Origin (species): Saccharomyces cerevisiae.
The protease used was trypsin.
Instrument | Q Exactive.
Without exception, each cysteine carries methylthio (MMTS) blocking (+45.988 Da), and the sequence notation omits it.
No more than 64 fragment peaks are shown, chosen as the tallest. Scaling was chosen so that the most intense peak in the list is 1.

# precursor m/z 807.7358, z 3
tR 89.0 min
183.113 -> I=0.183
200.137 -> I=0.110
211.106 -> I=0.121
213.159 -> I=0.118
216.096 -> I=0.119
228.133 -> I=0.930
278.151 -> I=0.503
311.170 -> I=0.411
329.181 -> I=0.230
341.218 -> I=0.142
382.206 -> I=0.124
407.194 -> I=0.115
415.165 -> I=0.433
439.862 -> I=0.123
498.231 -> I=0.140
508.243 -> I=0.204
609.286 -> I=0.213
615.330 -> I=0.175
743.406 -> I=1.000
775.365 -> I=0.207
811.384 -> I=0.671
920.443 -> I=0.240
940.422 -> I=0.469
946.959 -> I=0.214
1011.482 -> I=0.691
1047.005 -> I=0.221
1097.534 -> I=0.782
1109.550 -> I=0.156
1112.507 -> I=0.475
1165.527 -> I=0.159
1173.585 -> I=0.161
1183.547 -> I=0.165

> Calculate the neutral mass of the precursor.
2420.186 Da, from (m/z − 1.00728) × 3.

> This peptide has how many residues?
Residue count: 22.

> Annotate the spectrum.
a2 200.137, b2-NH3 211.106, int(NT) 216.096, b2 228.133, y2 278.151, b3-H2O 311.170, b3 329.181, b4-H2O 382.206, y3 407.194, int(DRPE) 498.231, y4 508.243, y5 609.286, y7 811.384, y8 940.422, y17²⁺ 946.959, y19²⁺ 1047.005, y20²⁺ 1097.534, y10 1112.507, y11-H2O 1165.527, y11 1183.547

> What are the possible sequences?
{"INTAEIDRPEVATAETTTTEMK": "secure"}

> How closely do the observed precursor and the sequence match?
theoretical_mz=807.7320; error=+4.7 ppm.